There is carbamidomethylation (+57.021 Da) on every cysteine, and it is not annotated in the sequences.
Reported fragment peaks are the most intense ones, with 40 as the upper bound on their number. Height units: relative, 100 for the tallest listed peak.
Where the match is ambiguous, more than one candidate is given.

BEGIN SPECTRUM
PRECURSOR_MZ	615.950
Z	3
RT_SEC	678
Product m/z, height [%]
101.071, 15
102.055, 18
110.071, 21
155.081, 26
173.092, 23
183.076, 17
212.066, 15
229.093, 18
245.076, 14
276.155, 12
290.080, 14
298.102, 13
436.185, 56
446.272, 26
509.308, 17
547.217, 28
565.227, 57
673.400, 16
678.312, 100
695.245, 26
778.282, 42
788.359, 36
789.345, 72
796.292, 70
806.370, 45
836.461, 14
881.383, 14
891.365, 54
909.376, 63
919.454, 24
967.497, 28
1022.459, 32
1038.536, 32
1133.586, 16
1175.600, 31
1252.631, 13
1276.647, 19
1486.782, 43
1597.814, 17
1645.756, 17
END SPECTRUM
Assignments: imm(Q) 101.071 | a1 102.055 | imm(H) 110.071 | a2 173.092 | b2-H2O 183.076 | int(DE) 245.076 | y2 276.155 | int(EC) 290.080 | b3-H2O 298.102 | y3 436.185 | y4-H2O 547.217 | y4 565.227 | y5 678.312 | b6-H2O 695.245 | y6-H2O 788.359 | y6-NH3 789.345 | b7-H2O 796.292 | y6 806.370 | b8-H2O 909.376 | y7 919.454 | b9-H2O 1022.459 | y9 1133.586 | y10-H2O 1252.631 | y13 1645.756
Best hit: EADEMHTLLQLECEK
P(correct): 0.99
Bonds covered: 8 of 14
Precursor neutral mass: 1844.828 Da
Probably mixed in: NNEPLTHAMYNLASLR, charge 3, m/z 615.31; its peaks: b2 229.093 | y4 446.272 | y6 673.400 | y7 836.461 | y8 967.497 | y9 1038.536 | y10 1175.600 | y11 1276.647 | y13 1486.782

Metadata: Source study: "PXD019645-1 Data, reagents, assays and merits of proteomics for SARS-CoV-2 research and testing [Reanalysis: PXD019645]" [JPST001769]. Digest: trypsin. Data were collected on Orbitrap Fusion Lumos.